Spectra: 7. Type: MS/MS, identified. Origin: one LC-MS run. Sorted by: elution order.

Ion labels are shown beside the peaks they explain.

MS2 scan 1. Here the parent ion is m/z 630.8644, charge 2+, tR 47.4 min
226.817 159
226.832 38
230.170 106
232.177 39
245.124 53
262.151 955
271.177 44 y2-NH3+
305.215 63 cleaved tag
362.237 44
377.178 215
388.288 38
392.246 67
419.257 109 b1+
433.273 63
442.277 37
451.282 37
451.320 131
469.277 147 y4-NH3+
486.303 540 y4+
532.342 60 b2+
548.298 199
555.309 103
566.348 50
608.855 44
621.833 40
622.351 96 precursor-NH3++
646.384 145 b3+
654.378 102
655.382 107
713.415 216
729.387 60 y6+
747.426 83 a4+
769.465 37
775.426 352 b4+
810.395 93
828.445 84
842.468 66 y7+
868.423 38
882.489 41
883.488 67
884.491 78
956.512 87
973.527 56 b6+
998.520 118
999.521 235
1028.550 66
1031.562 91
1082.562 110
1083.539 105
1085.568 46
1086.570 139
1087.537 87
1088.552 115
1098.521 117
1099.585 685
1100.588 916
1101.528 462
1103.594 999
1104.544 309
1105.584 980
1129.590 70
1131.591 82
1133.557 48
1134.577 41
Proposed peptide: [+304.2071]-NLNEPTLR (98%)
Theoretical neutral mass: 1259.7158 Da | Error: -1.3 ppm | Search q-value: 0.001 | Neutral mass: 1259.714 Da

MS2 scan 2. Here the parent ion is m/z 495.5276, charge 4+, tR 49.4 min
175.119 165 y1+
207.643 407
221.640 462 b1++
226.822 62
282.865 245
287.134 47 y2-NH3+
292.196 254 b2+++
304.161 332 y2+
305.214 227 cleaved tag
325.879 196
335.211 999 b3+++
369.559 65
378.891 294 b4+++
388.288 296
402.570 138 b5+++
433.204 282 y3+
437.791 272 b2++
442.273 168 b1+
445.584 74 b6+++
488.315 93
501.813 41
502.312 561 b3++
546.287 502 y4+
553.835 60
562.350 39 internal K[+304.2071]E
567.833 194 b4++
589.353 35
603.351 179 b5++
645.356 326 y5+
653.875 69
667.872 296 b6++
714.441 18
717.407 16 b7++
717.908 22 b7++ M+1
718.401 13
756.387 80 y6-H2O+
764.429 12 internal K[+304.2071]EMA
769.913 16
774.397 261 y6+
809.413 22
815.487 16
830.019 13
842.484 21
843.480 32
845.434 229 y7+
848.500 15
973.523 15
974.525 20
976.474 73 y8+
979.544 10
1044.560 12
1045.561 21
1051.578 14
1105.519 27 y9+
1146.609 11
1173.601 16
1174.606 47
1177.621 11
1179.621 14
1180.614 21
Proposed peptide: [+304.2071]-HK[+304.2071]EMAEVLEER (99%)
Theoretical neutral mass: 1978.0803 Da | Error: +0.5 ppm | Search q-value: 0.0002 | Neutral mass: 1978.081 Da

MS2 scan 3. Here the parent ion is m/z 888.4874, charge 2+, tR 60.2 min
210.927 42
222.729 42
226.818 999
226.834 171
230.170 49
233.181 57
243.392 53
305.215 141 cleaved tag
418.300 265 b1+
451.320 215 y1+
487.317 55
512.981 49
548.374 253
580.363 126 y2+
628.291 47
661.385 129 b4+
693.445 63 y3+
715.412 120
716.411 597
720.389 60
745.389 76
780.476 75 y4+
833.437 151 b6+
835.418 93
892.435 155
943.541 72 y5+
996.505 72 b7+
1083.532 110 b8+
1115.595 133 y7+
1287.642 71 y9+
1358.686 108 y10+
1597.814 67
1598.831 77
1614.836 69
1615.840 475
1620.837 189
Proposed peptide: [+304.2071]-IAGDGDYSIEK[+304.2071] (99%)
Theoretical neutral mass: 1774.9598 Da | Error: +0.2 ppm | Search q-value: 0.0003 | Neutral mass: 1774.960 Da

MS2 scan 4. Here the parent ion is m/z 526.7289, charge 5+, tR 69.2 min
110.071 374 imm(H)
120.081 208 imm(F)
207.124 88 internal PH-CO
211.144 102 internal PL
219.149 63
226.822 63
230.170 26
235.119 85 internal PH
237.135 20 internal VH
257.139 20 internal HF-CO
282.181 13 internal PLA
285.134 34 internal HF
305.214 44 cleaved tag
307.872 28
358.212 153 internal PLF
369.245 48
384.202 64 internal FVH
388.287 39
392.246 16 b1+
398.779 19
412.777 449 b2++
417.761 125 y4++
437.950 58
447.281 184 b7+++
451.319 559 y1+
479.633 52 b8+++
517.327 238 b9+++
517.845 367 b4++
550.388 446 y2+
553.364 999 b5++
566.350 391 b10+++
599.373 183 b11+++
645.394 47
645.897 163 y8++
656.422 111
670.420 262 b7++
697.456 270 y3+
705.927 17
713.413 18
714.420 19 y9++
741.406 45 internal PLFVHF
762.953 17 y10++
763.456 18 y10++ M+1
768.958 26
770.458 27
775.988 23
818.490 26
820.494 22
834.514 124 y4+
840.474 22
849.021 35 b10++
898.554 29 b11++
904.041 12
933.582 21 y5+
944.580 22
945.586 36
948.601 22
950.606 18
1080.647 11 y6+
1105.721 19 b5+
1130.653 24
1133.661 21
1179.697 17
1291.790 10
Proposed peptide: [+304.2071]-SK[+304.2071]PLAPHPLFVHFVK[+304.2071] (99%)
Theoretical neutral mass: 2628.6090 Da | Error: -0.3 ppm | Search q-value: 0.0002 | Neutral mass: 2628.608 Da

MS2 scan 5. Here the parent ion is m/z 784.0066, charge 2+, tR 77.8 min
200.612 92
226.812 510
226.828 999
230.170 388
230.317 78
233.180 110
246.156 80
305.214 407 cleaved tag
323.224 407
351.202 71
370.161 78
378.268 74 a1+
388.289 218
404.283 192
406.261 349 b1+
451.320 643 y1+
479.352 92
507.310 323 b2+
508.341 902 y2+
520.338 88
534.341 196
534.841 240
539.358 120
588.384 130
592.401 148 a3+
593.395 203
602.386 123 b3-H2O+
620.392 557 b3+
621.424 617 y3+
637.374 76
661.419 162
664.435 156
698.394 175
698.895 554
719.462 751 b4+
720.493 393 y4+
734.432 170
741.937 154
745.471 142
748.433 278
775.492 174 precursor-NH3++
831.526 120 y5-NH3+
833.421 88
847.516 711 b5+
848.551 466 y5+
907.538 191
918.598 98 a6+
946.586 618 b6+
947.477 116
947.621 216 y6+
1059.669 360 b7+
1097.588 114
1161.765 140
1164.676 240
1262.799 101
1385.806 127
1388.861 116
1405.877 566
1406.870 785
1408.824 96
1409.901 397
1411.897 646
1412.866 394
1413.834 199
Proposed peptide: [+304.2071]-TTLVQVLGK[+304.2071] (99%)
Theoretical neutral mass: 1566.0002 Da | Error: -1.0 ppm | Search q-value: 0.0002 | Neutral mass: 1565.999 Da

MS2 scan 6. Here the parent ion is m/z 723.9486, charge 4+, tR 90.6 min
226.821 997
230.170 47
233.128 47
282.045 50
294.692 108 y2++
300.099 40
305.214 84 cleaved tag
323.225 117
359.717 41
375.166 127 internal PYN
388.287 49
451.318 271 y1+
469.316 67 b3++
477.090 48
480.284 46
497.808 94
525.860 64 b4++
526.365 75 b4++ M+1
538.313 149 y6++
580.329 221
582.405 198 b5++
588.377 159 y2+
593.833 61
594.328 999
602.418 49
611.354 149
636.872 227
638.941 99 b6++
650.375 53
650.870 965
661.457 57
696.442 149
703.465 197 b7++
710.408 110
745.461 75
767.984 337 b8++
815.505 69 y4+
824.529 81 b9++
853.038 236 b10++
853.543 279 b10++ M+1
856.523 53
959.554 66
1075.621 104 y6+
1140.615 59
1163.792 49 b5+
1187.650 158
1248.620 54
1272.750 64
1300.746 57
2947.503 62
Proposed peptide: [+304.2071]-K[+304.2071]VTIILEELGLPYNLHK[+304.2071] (99%)
Theoretical neutral mass: 2891.7670 Da | Error: -0.6 ppm | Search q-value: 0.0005 | Neutral mass: 2891.765 Da

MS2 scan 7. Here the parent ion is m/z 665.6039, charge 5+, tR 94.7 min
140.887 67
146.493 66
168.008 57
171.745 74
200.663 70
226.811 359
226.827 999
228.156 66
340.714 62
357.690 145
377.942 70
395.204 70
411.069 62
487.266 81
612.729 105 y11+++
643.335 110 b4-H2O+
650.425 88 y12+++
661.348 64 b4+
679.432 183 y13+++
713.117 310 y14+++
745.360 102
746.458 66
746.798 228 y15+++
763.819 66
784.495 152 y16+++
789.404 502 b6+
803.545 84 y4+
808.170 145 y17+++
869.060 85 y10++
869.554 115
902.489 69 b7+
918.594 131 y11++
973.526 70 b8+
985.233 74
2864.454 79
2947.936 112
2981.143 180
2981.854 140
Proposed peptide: [+304.2071]-DGPSAGIALTTSIVSAIMK[+304.2071]VPVK[+304.2071]R (90%)
Theoretical neutral mass: 3322.9832 Da | Error: -0.0 ppm | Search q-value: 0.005 | Neutral mass: 3322.983 Da

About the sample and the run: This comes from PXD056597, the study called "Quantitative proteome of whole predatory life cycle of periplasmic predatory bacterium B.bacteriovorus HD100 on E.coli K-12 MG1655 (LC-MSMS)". The sample comes from Bdellovibrio bacteriovorus HD100. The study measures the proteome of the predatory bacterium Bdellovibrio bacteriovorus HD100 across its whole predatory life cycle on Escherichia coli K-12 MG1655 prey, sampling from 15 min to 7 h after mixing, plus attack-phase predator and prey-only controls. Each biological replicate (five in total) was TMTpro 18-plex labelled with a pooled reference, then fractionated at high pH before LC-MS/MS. The sample: strain: HD100 and K-12 MG1655; material: cell pellet; genotype: wild type; medium: Ca/HEPES buffer. The peptides come from proteins digested with trypsin. Recorded on Orbitrap Fusion Lumos.